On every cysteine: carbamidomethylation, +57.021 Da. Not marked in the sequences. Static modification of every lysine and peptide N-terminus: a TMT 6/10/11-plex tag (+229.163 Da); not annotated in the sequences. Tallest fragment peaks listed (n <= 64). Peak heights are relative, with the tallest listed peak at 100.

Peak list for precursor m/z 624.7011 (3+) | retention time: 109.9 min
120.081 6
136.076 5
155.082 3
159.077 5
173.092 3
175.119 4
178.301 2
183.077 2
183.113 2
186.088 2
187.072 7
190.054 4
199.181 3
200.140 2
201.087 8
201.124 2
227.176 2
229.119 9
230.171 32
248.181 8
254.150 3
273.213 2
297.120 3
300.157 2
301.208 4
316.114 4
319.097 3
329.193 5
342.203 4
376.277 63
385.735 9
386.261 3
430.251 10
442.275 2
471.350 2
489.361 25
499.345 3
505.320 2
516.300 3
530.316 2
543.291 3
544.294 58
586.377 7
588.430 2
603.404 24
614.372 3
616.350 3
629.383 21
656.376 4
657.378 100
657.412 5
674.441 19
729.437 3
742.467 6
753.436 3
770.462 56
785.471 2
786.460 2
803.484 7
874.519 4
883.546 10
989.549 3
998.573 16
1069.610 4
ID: AENLLLDAEANIK 99%
Elemental formula: C77[13C]8H144N18[15N]2O26; Monoisotopic mass: 1871.0770 Da; Precursor mass error: +2.4 ppm; Matched intensity: 86%; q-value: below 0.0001; Protein: MAP/microtubule affinity-regulating kinase 4 (Mark4, Q8CIP4); Taxon: Mus musculus
Fragment ions: b4 (657.38); y1 (376.28); b3 (544.29); b5 (770.46); whole tag (230.17); y2 (489.36); y3 (603.40); a4 (629.38); y4 (674.44); b7 (998.57); b2 (430.25); b6 (883.55); LD internal (229.12); AE internal (201.09); y3-NH3 (586.38); DA internal (187.07); y5 (803.48); a5 (742.47); DA-CO internal (159.08); y4-NH3 (657.41); LLD internal (342.20); b1 (301.21); y6 (874.52); DAE internal (316.11); b8 (1069.61); a3 (516.30); AE-CO internal (173.09); y7 (989.55); LL-CO internal (199.18); b5-NH3 (753.44); LDA internal (300.16); LD-CO internal (201.12); LL internal (227.18); y5-H2O (785.47); AN internal (186.09); AE-H2O internal (183.08); y2-H2O (471.35); a1 (273.21)

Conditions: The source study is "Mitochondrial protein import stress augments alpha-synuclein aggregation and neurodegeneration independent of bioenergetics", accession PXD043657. The biological material was derived from Mus musculus. Recorded for this sample: material: spinal cord, Triton X-100 insoluble fraction; extract: 0.5% Triton X-100 insoluble fraction. Digestion protease: trypsin. The instrument in this experiment was Orbitrap Fusion Lumos.